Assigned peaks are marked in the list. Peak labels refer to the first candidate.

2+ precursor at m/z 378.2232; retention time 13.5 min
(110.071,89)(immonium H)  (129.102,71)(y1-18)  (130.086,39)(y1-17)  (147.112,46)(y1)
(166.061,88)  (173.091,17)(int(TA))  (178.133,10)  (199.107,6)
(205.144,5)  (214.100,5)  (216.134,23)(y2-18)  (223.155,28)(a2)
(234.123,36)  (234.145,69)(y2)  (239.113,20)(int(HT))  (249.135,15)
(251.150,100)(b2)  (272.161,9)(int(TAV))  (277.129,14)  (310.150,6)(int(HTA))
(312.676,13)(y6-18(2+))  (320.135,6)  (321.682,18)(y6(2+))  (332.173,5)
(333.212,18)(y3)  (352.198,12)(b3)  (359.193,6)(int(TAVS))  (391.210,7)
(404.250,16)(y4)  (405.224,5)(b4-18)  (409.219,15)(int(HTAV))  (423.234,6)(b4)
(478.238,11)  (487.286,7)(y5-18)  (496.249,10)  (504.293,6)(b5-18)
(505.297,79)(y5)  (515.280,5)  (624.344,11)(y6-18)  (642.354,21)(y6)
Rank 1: IHTAVSK
How sure: 0.99
Modifications: none
Calculated monoisotopic mass: 754.4337 Da
Bond coverage: 6 of 6
Precursor neutral mass: 754.432 Da
Order not fixed by the main ion series: none

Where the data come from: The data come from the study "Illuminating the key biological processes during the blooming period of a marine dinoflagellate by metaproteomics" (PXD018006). Taxon: Prorocentrum donghaiense. Digestion was done with trypsin. These are HCD spectra acquired on Q Exactive HF.